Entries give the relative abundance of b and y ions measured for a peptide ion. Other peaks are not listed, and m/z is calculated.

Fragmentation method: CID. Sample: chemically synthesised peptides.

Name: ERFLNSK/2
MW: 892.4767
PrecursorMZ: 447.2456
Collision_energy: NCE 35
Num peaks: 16
147.113 17 y1
231.140 3 y4++
234.145 17 y2
286.151 10 b2
304.674 2 y5++
330.677 5 b5++
348.188 15 y3
374.193 12 b6++
382.724 100 y6++
433.219 15 b3
461.272 8 y4
546.303 25 b4
608.340 15 y5
660.346 42 b5
747.378 46 b6
764.441 32 y6

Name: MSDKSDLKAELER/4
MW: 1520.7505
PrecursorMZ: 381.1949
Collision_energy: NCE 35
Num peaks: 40
152.584 1 y2++
175.119 1 y1
209.126 1 y3++
219.080 1 b2
231.604 1 b4++
249.145 1 y6+++
275.121 1 b5++
304.162 1 y2
309.166 1 y5++
325.182 1 y8+++
326.164 1 b9+++
332.634 1 b6++
334.107 1 b3
354.193 2 y9+++
369.178 22 b10+++
389.176 1 b7++
396.891 2 y10+++
417.246 1 y3
429.756 17 y7++
435.233 7 y11+++
449.887 1 b12+++
453.223 1 b8++
462.202 1 b4
464.244 100 y12+++
487.269 2 y8++
488.742 1 b9++
530.785 2 y9++
546.288 1 y4
549.234 1 b5
553.263 1 b10++
594.833 1 y10++
609.805 1 b11++
617.325 2 y5
652.346 1 y11++
664.261 1 b6
674.327 1 b12++
695.862 1 y12++
745.420 1 y6
858.504 1 y7
905.440 1 b8

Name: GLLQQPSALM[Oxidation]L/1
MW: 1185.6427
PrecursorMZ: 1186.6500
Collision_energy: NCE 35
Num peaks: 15
392.221 2 y3
412.255 1 b4
463.258 1 y4
540.314 2 b5
550.291 1 y5
637.367 1 b6
647.343 100 y6
724.399 7 b7
775.402 17 y7
795.436 21 b8
903.460 9 y8
908.520 47 b9
1016.544 11 y9
1055.555 42 b10
1129.629 1 y10

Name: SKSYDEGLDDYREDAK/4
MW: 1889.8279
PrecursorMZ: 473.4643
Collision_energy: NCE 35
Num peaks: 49
147.113 2 y1
152.087 1 b3++
167.092 1 y3++
216.134 7 b2
218.150 11 y2
261.133 1 y6+++
291.132 12 b5++
299.475 1 y7+++
303.166 2 b3
309.664 1 y5++
333.177 5 y3
337.817 4 y8+++
355.653 22 b6++
375.512 10 y9+++
384.164 6 b7++
391.196 31 y6++
437.533 9 y11+++
440.706 14 b8++
448.709 10 y7++
462.219 6 y4
466.230 5 b4
475.876 1 y12+++
477.213 1 b12+++
498.219 4 b9++
506.223 48 y8++
520.227 1 b13+++
530.230 3 y13+++
555.733 13 b10++
558.569 14 b14+++
559.241 14 y14+++
562.765 16 y9++
581.257 13 b5
582.248 6 b15+++
591.275 100 y10++
601.939 3 y15+++
618.321 5 y5
637.265 2 b11++
655.797 10 y11++
710.299 7 b6
713.310 3 y12++
715.315 1 b12++
767.321 5 b7
779.836 1 b13++
781.384 1 y6
880.405 1 b8
896.411 1 y7
902.405 1 y15++
995.432 1 b9
1011.438 1 y8

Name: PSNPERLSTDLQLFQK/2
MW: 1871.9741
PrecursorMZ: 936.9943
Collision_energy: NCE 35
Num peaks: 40
275.171 2 y2
299.135 1 b3
396.188 1 b4
422.240 13 y3
441.227 1 b8++
525.230 3 b5
535.324 14 y4
540.290 2 y9++
549.265 5 b10++
596.832 2 y10++
605.807 3 b11++
663.382 7 y5
669.836 28 b12++
681.331 10 b6
726.378 19 b13++
739.404 1 y12++
776.466 66 y6
787.930 23 y13++
794.416 11 b7
799.912 9 b14++
844.952 8 y14++
863.942 12 b15++
881.448 10 b8
888.468 9 y15++
891.493 10 y7
982.495 7 b9
992.541 4 y8
1079.573 10 y9
1097.522 100 b10
1192.657 6 y10
1210.606 25 b11
1338.665 34 b12
1348.758 7 y11
1451.749 35 b13
1477.801 1 y12
1574.854 4 y13
1598.817 31 b14
1688.897 1 y14
1726.876 4 b15
1775.929 1 y15

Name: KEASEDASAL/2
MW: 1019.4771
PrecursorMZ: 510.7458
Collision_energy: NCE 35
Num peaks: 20
203.139 17 y2
258.145 1 b2
273.132 1 b5++
290.171 8 y3
329.182 6 b3
361.208 3 y4
366.164 1 b7++
409.680 3 b8++
416.214 5 b4
445.199 40 b9++
476.235 8 y5
545.257 12 b5
605.278 3 y6
660.284 7 b6
692.310 5 y7
731.321 22 b7
763.347 3 y8
818.353 38 b8
889.390 100 b9
892.389 1 y9

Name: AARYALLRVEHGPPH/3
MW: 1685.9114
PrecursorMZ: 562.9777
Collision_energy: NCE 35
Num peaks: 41
156.077 1 y1
204.106 1 y4++
253.130 6 y2
267.145 1 b5++
272.635 1 y5++
299.183 1 b3
323.687 1 b6++
337.156 1 y6++
350.182 7 y3
380.229 1 b7++
386.690 1 y7++
407.204 10 y4
458.280 6 b8++
462.246 1 b4
464.741 1 y8++
507.814 2 b9++
521.283 1 y9++
533.283 2 b5
544.263 7 y5
572.335 21 b10++
577.825 1 y10++
613.344 1 y11++
640.865 42 b11++
646.367 2 b6
669.375 100 b12++
673.305 1 y6
694.875 5 y12++
717.902 36 b13++
759.451 2 b7
766.428 14 b14++
772.374 1 y7
808.444 1 y14++
915.552 1 b8
928.475 1 y8
1014.621 1 b9
1041.559 1 y9
1143.663 1 b10
1154.643 1 y10
1225.680 1 y11
1280.722 1 b11
1337.744 1 b12

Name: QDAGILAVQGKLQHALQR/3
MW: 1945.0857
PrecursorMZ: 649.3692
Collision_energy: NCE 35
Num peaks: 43
244.093 5 b2
244.153 5 y4++
303.178 3 y2
312.682 4 y5++
315.130 3 b3
372.151 2 b4
376.712 1 y6++
416.262 8 y3
433.254 8 y7++
485.235 5 b5
487.299 14 y4
497.301 5 y8++
525.812 28 y9++
541.304 2 b11++
589.841 23 y10++
598.320 4 b6
624.358 20 y5
639.375 30 y11++
669.357 2 b7
674.894 60 y12++
730.404 3 b14++
731.436 100 y13++
752.416 15 y6
765.923 3 b15++
768.425 2 b8
787.978 16 y14++
816.489 42 y15++
822.465 5 b16++
852.007 44 y16++
865.500 11 y7
886.494 6 b17++
896.484 2 b9
909.521 12 y17++
953.505 1 b10
993.595 2 y8
1050.617 4 y9
1081.600 1 b11
1178.675 2 y10
1194.684 1 b12
1277.744 1 y11
1322.743 1 b13
1348.781 1 y12
1530.839 1 b15

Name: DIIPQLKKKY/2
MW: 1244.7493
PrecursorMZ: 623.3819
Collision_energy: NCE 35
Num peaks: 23
182.081 1 y1
229.118 23 b2
310.176 11 y2
340.229 1 y5++
342.202 6 b3
404.750 2 b7++
438.271 7 y3
439.255 2 b4
452.784 82 y7++
509.326 34 y8++
532.845 80 b9++
565.868 16 y9++
566.366 12 y4
567.314 4 b5
679.450 6 y5
680.398 6 b6
807.509 2 y6
808.493 3 b7
904.561 100 y7
936.588 22 b8
1017.646 4 y8
1064.683 1 b9
1130.730 1 y9

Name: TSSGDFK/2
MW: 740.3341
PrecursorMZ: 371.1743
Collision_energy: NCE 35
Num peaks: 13
147.113 6 y1
189.087 36 b2
276.119 3 b3
277.134 1 y5++
294.181 45 y2
320.650 3 y6++
333.140 1 b4
409.208 1 y3
448.167 28 b5
466.230 8 y4
553.262 100 y5
595.236 6 b6
640.294 8 y6

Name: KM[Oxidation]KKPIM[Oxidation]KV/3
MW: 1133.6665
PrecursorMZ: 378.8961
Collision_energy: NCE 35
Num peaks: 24
118.086 6 y1
138.572 1 b2++
202.620 1 b3++
246.181 3 y2
253.654 1 y4++
266.667 18 b4++
276.138 9 b2
302.180 39 y5++
315.194 2 b5++
366.228 10 y6++
371.736 6 b6++
393.217 4 y3
404.233 9 b3
430.275 9 y7++
445.254 19 b7++
503.793 66 y8++
506.301 3 y4
509.301 100 b8++
532.328 9 b4
603.353 12 y5
629.380 1 b5
731.448 1 y6
742.464 1 b6
889.500 1 b7

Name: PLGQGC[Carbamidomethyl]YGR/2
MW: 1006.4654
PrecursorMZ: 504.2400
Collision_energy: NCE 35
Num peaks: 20
175.119 1 y1
211.144 15 b2
232.140 3 y2
268.166 6 b3
278.121 1 y4++
306.632 1 y5++
370.661 1 y6++
395.204 4 y3
396.224 10 b4
399.172 1 y7++
453.246 1 b5
455.714 8 y8++
555.234 5 y4
612.256 29 y5
613.276 6 b6
740.314 9 y6
776.340 1 b7
797.336 100 y7
833.361 1 b8
910.420 11 y8